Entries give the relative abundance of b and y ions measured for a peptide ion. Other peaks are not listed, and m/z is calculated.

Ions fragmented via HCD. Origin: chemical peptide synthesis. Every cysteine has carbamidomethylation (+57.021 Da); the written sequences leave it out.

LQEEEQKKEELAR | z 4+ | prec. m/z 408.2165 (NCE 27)
463.5721 : 1000 y11^3
506.2582 : 875 y12^3
617.3253 : 875 y5
488.2827 : 750 y4
630.3331 : 750 y10^2
246.1561 : 625 y2
359.2401 : 625 y3
437.2613 : 625 y7^2
242.1499 : 500 b2
565.8118 : 500 y9^2
373.2138 : 375 y6^2
745.4203 : 375 y6
175.1190 : 250 y1
420.5579 : 250 y10^3
694.8544 : 250 y11^2
377.5436 : 125 y9^3

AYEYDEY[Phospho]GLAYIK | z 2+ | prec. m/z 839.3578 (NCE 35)
235.1077 : 1000 b2
423.2602 : 440 y3
494.2973 : 390 y4
147.1128 : 370 y1
1151.5021 : 340 y9
664.4028 : 290 y6
260.1969 : 240 y2
1314.5653 : 220 y10
907.4325 : 200 y7
364.1503 : 190 b3
1036.4751 : 110 y8

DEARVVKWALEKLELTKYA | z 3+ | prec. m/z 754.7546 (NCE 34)
253.1183 : 1000 y2
941.5253 : 929 b16^2
798.4468 : 786 b7
670.3519 : 762 b6
834.4594 : 667 b14^2
891.0015 : 548 b15^2
713.3961 : 500 b12^2
769.9381 : 428 b13^2
381.2133 : 369 y3
1005.5728 : 345 b17^2
492.7667 : 298 b8^2
528.2853 : 250 b9^2
245.0768 : 238 b2
595.3450 : 214 y5
584.8273 : 202 b10^2
1168.6473 : 190 b10
482.2609 : 179 y4
1055.5632 : 179 b9
837.4716 : 167 y7
965.5666 : 143 y8
984.5261 : 143 b8
472.2150 : 131 b4
649.3486 : 131 b11^2
1297.6899 : 119 b11
724.3876 : 107 y6
1094.6093 : 107 y9

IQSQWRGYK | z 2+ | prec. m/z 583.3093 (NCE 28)
924.4686 : 1000 y7
242.1499 : 330 b2
526.7672 : 330 y8^2
147.1128 : 150 y1
462.7379 : 120 y7^2
1019.5057 : 120 b8
1052.5272 : 120 y8
837.4366 : 110 y6
709.3780 : 80 y5
329.1819 : 40 b3
367.1976 : 40 y3

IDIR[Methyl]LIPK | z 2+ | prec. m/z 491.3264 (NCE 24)
377.2709 : 1000 y6^2
738.4872 : 780 b6
244.1656 : 640 y2
625.4032 : 60 b5
418.2737 : 40 b7^2
369.7473 : 30 b6^2
868.5615 : 30 y7
147.1128 : 20 y1
434.7844 : 20 y7^2
753.5345 : 20 y6
229.1183 : 10 b2
313.2052 : 10 b5^2

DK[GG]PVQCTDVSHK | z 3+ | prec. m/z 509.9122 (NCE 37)
846.3774 : 1000 y7
371.2037 : 920 y3
585.2991 : 900 y5
686.3468 : 780 y6
284.1717 : 730 y2
358.1721 : 700 b2
470.2722 : 690 y4
554.2933 : 550 b4
974.4360 : 470 y8
585.7822 : 360 y10^2
147.1128 : 290 y1
537.2559 : 230 y9^2
1073.5044 : 200 y9
682.3519 : 190 b5
455.2249 : 160 b3
341.6796 : 70 b5^2
487.7216 : 70 y8^2
343.6770 : 50 y6^2
423.6924 : 50 y7^2